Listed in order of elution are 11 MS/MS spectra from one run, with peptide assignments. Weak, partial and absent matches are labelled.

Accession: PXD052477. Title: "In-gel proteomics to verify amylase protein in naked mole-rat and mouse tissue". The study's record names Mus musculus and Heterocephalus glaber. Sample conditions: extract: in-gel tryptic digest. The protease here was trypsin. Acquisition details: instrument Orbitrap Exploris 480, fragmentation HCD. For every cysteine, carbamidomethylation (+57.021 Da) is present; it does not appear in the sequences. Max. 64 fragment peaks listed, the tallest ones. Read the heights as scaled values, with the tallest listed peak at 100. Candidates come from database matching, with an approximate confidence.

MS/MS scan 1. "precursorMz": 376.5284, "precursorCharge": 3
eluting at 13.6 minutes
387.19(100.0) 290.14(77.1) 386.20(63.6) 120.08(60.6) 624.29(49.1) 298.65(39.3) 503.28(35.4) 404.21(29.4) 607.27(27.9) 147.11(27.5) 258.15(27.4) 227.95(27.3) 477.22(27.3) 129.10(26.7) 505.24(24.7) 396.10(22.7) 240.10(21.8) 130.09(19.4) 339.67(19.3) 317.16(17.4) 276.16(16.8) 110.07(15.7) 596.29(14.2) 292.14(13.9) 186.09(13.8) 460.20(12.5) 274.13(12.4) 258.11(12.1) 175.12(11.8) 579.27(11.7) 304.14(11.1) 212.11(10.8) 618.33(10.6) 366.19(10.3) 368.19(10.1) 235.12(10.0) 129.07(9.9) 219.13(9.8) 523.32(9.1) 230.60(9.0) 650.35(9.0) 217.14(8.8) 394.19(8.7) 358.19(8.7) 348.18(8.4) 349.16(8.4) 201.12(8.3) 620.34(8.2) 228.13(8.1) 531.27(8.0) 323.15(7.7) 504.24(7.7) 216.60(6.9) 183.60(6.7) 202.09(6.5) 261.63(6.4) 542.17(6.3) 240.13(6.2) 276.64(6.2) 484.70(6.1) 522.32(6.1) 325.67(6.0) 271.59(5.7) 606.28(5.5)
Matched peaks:
m/z 387.19: y3-NH3
m/z 386.20: y3-H2O
m/z 120.08: immonium F
m/z 624.29: b6
m/z 503.28: y4
m/z 404.21: y3
m/z 607.27: b6-NH3
m/z 147.11: y1
m/z 258.15: y2-H2O
m/z 477.22: b5
m/z 129.10: y1-H2O
m/z 240.10: int. QE-H2O
m/z 130.09: y1-NH3
m/z 317.16: y5-NH3++
m/z 276.16: y2
m/z 110.07: immonium H
m/z 596.29: a6
m/z 292.14: b3
m/z 186.09: int. GQ
m/z 460.20: b5-NH3
m/z 274.13: b3-H2O
m/z 258.11: int. QE
m/z 304.14: b6-NH3++
m/z 235.12: int. PH
m/z 230.60: b5-NH3++
m/z 650.35: y5
m/z 349.16: b4
m/z 228.13: int. VQ
m/z 323.15: int. HGQ
m/z 606.28: b6-H2O
What it could be:
1. GPHGQFVQEK picked at isotope +1 | confident
Modified residues: none
Molecular formula: C50H75N15O15

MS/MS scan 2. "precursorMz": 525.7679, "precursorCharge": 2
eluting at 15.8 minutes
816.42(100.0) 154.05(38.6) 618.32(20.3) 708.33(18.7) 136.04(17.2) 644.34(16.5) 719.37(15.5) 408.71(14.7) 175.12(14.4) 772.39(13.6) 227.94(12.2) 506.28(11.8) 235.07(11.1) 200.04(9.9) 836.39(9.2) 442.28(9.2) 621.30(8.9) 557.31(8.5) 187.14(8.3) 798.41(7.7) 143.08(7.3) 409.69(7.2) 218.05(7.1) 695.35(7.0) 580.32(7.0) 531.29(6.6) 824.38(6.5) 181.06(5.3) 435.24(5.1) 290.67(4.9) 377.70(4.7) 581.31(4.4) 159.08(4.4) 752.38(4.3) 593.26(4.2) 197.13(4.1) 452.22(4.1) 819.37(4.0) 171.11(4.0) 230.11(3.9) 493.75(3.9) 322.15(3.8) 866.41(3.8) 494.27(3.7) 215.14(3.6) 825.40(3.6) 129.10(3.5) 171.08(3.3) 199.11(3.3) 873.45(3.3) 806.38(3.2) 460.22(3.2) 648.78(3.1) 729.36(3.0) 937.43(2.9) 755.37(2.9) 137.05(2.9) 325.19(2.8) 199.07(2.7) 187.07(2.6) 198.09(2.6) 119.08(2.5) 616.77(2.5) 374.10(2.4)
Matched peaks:
m/z 708.33: y6
m/z 644.34: y6-CH4SO
m/z 175.12: y1
m/z 772.39: y7-CH4SO
m/z 506.28: y4
m/z 836.39: y7
m/z 442.28: y4-CH4SO
m/z 621.30: y5
m/z 557.31: y5-CH4SO
m/z 187.14: a2
m/z 409.69: y7-H2O++
m/z 435.24: y3
m/z 197.13: b2-H2O
m/z 819.37: y7-NH3
m/z 322.15: y2
m/z 215.14: b2
m/z 873.45: y8-CH4SO
m/z 460.22: y8-H2O++
m/z 937.43: y8
m/z 325.19: b3-H2O
What it could be:
1. LTQSN[Deamidated]AIM[Oxidation]R | confident
Modified residues: deamidation on N5 and oxidation on M8
Molecular formula: C42H75N13O16S

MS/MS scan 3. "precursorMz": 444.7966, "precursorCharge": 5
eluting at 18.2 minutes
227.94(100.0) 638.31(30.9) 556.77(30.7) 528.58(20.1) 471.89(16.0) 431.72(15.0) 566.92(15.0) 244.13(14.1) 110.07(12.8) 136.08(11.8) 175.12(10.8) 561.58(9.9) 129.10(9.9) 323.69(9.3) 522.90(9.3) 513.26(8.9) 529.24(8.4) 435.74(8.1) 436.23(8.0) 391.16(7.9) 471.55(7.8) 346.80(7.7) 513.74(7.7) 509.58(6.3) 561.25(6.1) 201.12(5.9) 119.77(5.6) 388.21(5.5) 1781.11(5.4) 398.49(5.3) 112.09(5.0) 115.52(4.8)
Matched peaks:
m/z 638.31: y10++
m/z 556.77: y9++
m/z 528.58: y13+++
m/z 431.72: y7++
m/z 566.92: y14+++
m/z 244.13: b2
m/z 110.07: immonium H
m/z 136.08: immonium Y
m/z 175.12: y1
m/z 323.69: y5++
m/z 513.26: y8++
m/z 391.16: b3
m/z 471.55: y11+++
m/z 509.58: y12+++
m/z 388.21: y6++
m/z 112.09: immonium R-NH3
What it could be:
1. DKM[Oxidation]MN[Deamidated]GNHYSYSESRVER | likely
2. DKM[Oxidation]MNGN[Deamidated]HYSYSESRVER | unlikely

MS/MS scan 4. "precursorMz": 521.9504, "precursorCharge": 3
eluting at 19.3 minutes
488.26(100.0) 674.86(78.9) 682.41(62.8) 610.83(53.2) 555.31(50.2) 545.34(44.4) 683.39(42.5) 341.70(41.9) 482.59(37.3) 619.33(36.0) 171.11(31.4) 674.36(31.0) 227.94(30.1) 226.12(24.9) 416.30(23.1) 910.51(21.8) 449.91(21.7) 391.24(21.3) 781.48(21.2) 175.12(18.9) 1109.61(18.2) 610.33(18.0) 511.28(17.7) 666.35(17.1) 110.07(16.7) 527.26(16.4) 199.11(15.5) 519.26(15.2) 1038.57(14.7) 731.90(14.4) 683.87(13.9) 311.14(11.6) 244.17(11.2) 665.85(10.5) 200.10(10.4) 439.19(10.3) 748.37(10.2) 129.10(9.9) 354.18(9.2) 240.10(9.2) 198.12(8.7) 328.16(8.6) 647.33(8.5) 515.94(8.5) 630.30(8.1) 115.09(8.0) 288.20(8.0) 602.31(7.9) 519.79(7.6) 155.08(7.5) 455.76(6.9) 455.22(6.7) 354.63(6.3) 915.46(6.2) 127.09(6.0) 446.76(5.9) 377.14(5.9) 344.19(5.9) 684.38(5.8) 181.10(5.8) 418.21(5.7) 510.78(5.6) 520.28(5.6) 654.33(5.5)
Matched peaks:
m/z 488.26: y12+++
m/z 674.86: y11-NH3++
m/z 682.41: y5
m/z 610.83: y10-NH3++
m/z 555.31: y9++
m/z 545.34: y4
m/z 341.70: y5++
m/z 619.33: y10++
m/z 171.11: a2
m/z 674.36: y11-H2O++
m/z 226.12: int. PQ
m/z 416.30: y3
m/z 910.51: y7
m/z 391.24: y6++
m/z 781.48: y6
m/z 175.12: y1
m/z 1109.61: y9
m/z 610.33: y10-H2O++
m/z 511.28: y8-NH3++
m/z 110.07: immonium H
m/z 199.11: b2
m/z 1038.57: y8
m/z 731.90: y12++
m/z 200.10: int. QA
m/z 354.18: int. PQQ
m/z 198.12: int. PQ-CO
m/z 328.16: int. QQA
m/z 515.94: p-H2O+++
m/z 630.30: b11-NH3++
m/z 288.20: y2
m/z 519.79: y8++
m/z 455.76: y7++
m/z 455.22: b4
m/z 446.76: y7-H2O++
m/z 181.10: b2-H2O
m/z 510.78: y8-H2O++
m/z 654.33: b6
What it could be:
1. TPQQAQEVHEKLR | probable
Modified residues: none
Molecular formula: C66H110N22O22

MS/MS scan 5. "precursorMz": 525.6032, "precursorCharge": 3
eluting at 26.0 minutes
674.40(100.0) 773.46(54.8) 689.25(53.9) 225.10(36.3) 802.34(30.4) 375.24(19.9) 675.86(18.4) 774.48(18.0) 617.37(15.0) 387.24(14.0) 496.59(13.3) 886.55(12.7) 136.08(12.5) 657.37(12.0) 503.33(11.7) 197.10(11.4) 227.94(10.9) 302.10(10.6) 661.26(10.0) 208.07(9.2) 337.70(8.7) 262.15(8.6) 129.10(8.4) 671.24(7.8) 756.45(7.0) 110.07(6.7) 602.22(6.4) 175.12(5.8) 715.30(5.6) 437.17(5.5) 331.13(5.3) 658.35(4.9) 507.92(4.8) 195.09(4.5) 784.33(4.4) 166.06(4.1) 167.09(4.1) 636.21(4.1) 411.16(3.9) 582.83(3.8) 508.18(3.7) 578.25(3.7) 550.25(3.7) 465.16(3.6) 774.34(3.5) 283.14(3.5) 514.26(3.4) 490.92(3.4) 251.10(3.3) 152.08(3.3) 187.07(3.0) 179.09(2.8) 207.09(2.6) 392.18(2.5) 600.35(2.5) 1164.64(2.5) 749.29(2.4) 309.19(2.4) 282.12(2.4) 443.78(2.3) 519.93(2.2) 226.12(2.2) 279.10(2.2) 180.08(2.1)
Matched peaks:
m/z 674.40: y6
m/z 773.46: y7
m/z 689.25: b6
m/z 225.10: b2
m/z 802.34: b7
m/z 375.24: y3
m/z 675.86: y12++
m/z 617.37: y5
m/z 387.24: y7++
m/z 496.59: y13+++
m/z 886.55: y8
m/z 136.08: immonium Y
m/z 657.37: y6-NH3
m/z 503.33: y4
m/z 197.10: a2
m/z 302.10: int. GQ[Deamidated]D
m/z 661.26: a6
m/z 337.70: y6++
m/z 262.15: y2
m/z 671.24: b6-H2O
m/z 110.07: immonium H
m/z 175.12: y1
m/z 195.09: int. HG
m/z 784.33: b7-H2O
m/z 167.09: int. HG-CO
m/z 411.16: b4
m/z 582.83: y10++
m/z 508.18: b5-H2O
m/z 465.16: int. GQ[Deamidated]DY
m/z 251.10: int. DY-CO
m/z 187.07: int. GQ[Deamidated]
m/z 207.09: b2-H2O
m/z 392.18: int. DYL
m/z 600.35: y5-NH3
m/z 1164.64: y10
m/z 309.19: y5++
m/z 282.12: b3
m/z 443.78: y8++
m/z 519.93: p-NH3+++
m/z 279.10: int. DY
What it could be:
1. SHGQ[Deamidated]DYLVGNKLSR | confident
Modified residues: deamidation on Q4
Molecular formula: C67H107N21O23

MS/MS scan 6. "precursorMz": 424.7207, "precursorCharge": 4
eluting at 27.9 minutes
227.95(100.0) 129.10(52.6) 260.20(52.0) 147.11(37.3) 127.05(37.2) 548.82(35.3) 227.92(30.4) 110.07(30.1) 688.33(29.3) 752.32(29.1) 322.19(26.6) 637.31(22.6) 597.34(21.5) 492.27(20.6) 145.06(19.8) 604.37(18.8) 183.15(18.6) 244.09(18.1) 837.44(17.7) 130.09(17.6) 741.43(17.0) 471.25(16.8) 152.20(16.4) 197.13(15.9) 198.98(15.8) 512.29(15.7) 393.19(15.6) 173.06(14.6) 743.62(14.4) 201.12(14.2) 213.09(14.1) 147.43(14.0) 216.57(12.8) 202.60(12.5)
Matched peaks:
m/z 129.10: y1-H2O
m/z 260.20: y2
m/z 147.11: y1
m/z 548.82: y9++
m/z 110.07: immonium H
m/z 597.34: y10++
m/z 492.27: y8++
m/z 145.06: a2
m/z 604.37: y5
m/z 130.09: y1-NH3
m/z 741.43: y6
m/z 173.06: b2
What it could be:
1. GDN[Deamidated]QSPIELHTKDIK | likely
2. GDNQ[Deamidated]SPIELHTKDIK | unlikely

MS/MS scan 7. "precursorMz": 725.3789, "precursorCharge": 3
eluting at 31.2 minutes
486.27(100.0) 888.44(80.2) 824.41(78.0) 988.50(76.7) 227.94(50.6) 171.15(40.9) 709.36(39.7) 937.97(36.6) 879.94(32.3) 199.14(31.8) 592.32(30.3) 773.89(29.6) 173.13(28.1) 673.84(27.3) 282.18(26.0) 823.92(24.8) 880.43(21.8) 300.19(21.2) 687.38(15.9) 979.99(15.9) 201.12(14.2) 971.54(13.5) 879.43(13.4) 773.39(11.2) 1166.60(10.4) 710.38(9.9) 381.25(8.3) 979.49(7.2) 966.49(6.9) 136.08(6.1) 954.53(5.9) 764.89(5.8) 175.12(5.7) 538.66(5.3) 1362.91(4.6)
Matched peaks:
m/z 486.27: y9++
m/z 888.44: y16++
m/z 824.41: y15++
m/z 988.50: y18++
m/z 171.15: a2
m/z 709.36: y13++
m/z 937.97: y17++
m/z 199.14: b2
m/z 592.32: y11++
m/z 773.89: y14++
m/z 173.13: int. VT-CO
m/z 673.84: y12++
m/z 282.18: b3-H2O
m/z 300.19: b3
m/z 687.38: y7
m/z 979.99: y18-H2O++ iso1
m/z 201.12: int. VT
m/z 971.54: y9
m/z 879.43: y16-H2O++
m/z 1166.60: y11-NH3
m/z 381.25: b4-H2O
m/z 979.49: y18-H2O++
m/z 136.08: immonium Y
m/z 764.89: y14-H2O++
m/z 175.12: y1
What it could be:
1. VVTVQTQ[Deamidated]AYPDQRPGTSGLR | likely
2. VVTVQ[Deamidated]TQAYPDQRPGTSGLR | unlikely

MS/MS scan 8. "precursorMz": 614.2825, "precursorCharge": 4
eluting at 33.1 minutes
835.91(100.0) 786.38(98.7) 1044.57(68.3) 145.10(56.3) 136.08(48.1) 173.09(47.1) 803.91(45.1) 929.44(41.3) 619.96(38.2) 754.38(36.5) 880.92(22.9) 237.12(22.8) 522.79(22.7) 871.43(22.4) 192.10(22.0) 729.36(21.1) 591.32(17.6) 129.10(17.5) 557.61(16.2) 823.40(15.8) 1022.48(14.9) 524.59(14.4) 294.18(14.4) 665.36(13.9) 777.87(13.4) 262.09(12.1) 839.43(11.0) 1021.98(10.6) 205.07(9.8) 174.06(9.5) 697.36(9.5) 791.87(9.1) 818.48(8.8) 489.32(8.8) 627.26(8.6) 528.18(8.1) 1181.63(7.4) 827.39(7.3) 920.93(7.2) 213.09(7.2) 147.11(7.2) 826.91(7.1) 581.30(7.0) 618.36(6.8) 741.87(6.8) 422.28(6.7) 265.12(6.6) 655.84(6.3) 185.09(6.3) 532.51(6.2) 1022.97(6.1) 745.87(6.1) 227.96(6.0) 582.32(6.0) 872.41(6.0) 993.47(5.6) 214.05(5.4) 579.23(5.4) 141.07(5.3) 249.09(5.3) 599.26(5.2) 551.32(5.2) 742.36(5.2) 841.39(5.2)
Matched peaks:
m/z 136.08: immonium Y
m/z 929.44: y14++
m/z 619.96: y14+++
m/z 880.92: y13++
m/z 237.12: a2
m/z 129.10: y1-H2O
m/z 823.40: y12++
m/z 1022.48: y17++ iso1
m/z 294.18: y2
m/z 665.36: y5
m/z 262.09: int. M[Oxidation]GG
m/z 1021.98: y17++
m/z 920.93: y14-NH3++
m/z 147.11: y1
m/z 741.87: y11++
m/z 422.28: y3
m/z 265.12: b2
m/z 993.47: y16++
m/z 579.23: b6-H2O
m/z 551.32: y4
What it could be:
1. YTM[Oxidation]GGAPDYDRSQW[Dioxidation]LNEKFK | likely

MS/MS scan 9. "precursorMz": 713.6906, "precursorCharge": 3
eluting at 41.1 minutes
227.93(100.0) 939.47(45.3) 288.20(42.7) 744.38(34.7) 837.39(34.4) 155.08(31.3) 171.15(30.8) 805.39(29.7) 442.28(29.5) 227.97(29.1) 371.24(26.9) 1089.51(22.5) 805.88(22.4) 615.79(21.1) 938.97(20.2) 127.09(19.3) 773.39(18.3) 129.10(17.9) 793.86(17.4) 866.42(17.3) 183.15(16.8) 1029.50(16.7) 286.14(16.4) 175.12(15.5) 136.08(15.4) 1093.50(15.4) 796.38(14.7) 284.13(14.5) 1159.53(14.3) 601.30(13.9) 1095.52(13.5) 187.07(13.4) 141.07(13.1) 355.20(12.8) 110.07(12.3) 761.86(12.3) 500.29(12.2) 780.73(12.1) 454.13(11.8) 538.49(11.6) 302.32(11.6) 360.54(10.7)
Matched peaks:
m/z 288.20: y2
m/z 837.39: y15++
m/z 171.15: a2
m/z 615.79: y10++
m/z 175.12: y1
m/z 1093.50: y9
m/z 110.07: immonium H
What it could be:
1. VVGPISGADLHGM[Dioxidation]LEMPDLR | unlikely
2. VVGPISGADLHGMLEM[Dioxidation]PDLR | unlikely

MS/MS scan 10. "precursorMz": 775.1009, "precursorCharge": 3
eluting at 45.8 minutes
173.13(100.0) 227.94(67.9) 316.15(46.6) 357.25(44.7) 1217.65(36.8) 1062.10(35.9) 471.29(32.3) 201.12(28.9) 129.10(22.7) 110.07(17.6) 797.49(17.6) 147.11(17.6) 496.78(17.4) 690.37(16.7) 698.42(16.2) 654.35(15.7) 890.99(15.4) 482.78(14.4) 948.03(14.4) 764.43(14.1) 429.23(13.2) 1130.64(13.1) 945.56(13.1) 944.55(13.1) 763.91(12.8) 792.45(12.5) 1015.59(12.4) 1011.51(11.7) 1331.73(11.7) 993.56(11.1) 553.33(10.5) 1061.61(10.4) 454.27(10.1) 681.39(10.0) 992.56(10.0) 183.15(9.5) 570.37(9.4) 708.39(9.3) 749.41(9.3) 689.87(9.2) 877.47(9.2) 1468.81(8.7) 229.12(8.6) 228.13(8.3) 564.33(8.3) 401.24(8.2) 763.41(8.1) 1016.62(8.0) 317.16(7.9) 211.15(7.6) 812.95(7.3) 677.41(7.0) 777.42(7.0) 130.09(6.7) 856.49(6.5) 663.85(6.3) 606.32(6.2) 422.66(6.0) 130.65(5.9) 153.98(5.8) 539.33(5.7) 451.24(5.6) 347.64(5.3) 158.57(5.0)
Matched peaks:
m/z 173.13: a2
m/z 316.15: b3
m/z 357.25: y3
m/z 1217.65: y11
m/z 471.29: y4
m/z 201.12: b2
m/z 129.10: y1-H2O
m/z 110.07: immonium H
m/z 797.49: y7
m/z 147.11: y1
m/z 496.78: b9++
m/z 690.37: b13++ iso1
m/z 698.42: y6
m/z 654.35: b12++
m/z 890.99: y16++
m/z 429.23: b4
m/z 945.56: y8 iso1
m/z 944.55: y8
m/z 763.91: b14++ iso1
m/z 1015.59: y9
m/z 993.56: b9 iso1
m/z 553.33: b10++
m/z 454.27: y4-NH3
m/z 681.39: y6-NH3
m/z 992.56: b9
m/z 183.15: int. PL-CO
m/z 570.37: y5
m/z 689.87: b13++
m/z 229.12: int. DL
m/z 228.13: int. VQ
m/z 401.24: a4
m/z 763.41: b14++
m/z 211.15: int. PL
m/z 812.95: b15++
m/z 130.09: y1-NH3
m/z 451.24: int. KGQH
What it could be:
1. TVDLLKGQHLSDAFVQVNPLK picked at isotope +1 | confident
Modified residues: none
Molecular formula: C105H172N28O31

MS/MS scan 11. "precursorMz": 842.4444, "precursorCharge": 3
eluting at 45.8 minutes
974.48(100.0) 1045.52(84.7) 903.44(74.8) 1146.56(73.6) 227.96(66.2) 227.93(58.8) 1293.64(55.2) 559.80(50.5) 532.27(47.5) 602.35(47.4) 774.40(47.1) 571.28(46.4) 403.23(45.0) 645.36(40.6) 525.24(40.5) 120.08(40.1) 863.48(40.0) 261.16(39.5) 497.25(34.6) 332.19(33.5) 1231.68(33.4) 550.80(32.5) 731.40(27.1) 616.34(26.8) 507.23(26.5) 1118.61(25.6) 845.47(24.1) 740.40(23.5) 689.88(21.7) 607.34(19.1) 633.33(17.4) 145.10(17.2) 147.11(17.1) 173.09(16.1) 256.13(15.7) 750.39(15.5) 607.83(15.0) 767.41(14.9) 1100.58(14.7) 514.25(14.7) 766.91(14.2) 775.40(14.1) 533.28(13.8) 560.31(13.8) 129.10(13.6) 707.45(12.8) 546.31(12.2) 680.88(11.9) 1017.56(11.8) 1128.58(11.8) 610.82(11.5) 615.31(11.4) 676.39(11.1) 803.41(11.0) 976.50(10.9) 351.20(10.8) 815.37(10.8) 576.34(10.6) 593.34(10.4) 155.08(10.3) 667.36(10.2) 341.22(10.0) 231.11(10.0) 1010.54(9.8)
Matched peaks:
m/z 974.48: y10
m/z 1045.52: y11
m/z 903.44: y9
m/z 1146.56: y12
m/z 1293.64: y13
m/z 559.80: b11++
m/z 532.27: y6
m/z 774.40: y8
m/z 403.23: y5
m/z 645.36: y7
m/z 525.24: b5
m/z 120.08: immonium F
m/z 863.48: b8
m/z 261.16: y3
m/z 497.25: a5
m/z 332.19: y4
m/z 1231.68: b12
m/z 550.80: b11-H2O++
m/z 731.40: b14-H2O++
m/z 616.34: b12++
m/z 507.23: b5-H2O
m/z 1118.61: b11
m/z 845.47: b8-H2O
m/z 740.40: b14++
m/z 689.88: b13++
m/z 607.34: b12-H2O++
m/z 145.10: a2
m/z 147.11: y1
m/z 173.09: b2
m/z 256.13: int. PGT
m/z 750.39: b7
m/z 607.83: b12-NH3++
m/z 767.41: b15-NH3++
m/z 1100.58: b11-H2O
m/z 514.25: y11-H2O++
m/z 766.91: b15-H2O++
m/z 129.10: y1-H2O
m/z 680.88: b13-H2O++
m/z 1017.56: b10
m/z 155.08: b2-H2O
What it could be:
1. TAQSHPKLPGTIFTAAEEIEAAGGK picked at isotope +1 | confident
Modified residues: none
Molecular formula: C111H178N30O37